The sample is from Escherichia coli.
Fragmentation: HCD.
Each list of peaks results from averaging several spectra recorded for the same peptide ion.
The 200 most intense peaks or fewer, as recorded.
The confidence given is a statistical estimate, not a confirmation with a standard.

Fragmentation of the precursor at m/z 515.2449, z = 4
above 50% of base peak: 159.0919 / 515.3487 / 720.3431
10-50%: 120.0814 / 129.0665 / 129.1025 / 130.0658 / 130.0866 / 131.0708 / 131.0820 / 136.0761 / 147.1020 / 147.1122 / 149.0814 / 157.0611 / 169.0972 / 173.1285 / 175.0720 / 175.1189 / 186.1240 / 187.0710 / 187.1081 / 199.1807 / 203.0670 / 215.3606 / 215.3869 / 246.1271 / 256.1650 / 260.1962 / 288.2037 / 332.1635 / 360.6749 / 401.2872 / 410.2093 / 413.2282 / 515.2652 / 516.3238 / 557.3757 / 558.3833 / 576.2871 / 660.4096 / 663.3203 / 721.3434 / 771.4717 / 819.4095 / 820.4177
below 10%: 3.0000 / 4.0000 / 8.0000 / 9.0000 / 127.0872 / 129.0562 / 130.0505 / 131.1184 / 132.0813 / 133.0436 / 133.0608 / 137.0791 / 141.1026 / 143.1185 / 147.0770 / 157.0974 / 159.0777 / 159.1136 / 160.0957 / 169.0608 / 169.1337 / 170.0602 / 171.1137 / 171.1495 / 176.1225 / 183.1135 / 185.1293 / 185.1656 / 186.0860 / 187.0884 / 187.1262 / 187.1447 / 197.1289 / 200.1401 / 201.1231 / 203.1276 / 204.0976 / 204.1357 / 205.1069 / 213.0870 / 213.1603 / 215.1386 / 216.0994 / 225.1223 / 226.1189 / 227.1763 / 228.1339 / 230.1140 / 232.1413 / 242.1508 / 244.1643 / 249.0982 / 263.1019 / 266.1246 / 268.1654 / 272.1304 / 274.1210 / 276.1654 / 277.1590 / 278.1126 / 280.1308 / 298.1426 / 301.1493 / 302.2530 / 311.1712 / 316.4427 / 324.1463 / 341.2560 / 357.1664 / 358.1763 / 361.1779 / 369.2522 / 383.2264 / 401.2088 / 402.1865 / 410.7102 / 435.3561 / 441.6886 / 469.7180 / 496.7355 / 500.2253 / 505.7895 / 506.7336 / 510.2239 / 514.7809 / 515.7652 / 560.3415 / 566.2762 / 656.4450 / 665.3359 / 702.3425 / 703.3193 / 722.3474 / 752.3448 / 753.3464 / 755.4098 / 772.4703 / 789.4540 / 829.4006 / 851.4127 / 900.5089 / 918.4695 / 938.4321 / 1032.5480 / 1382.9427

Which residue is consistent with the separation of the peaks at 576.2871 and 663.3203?
The gap equals 87.0332 and corresponds to serine (S), which has a residue mass of 87.0320.

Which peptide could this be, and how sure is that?
SDWWHQSVNVVGSYHTR (very high)

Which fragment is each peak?
175.1189 [y1]; 276.1654 [y2]; 413.2282 [y3]; 576.2871 [y4]; 663.3203 [y5]; 332.1635 [y5^2]; 720.3431 [y6]; 360.6749 [y6^2]; 819.4095 [y7]; 410.2093 [y7^2]; 203.0670 [b2]; 703.3193 [y6-NH3]; 665.3359 [y12-NH3^2]; 175.0720 [a2]; 256.1650 [VVG internal]; 301.1493 [SVN internal]; 510.2239 [WWH internal]; 136.0761 [imm. Y]; 159.0919 [imm. W]; 137.0791 [imm. Y M+1]; 160.0957 [imm. W M+1]; 176.1225 [y1 M+1]; 361.1779 [y6^2 M+1]; 410.7102 [y7^2 M+1]; 721.3434 [y6 M+1]; 722.3474 [y6 M+2]; 820.4177 [y7 M+1]

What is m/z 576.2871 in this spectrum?
The ion y4 gives the peak at m/z 576.2871; it corresponds to the last 4 residues (YHTR), charge 1+.

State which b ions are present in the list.
b2.

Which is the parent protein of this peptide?
Nucleoside-specific channel-forming protein Tsx (tsx, P0A927), residues 32 to 48.

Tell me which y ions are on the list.
y1, y2, y3, y4, y5, y6 and y7.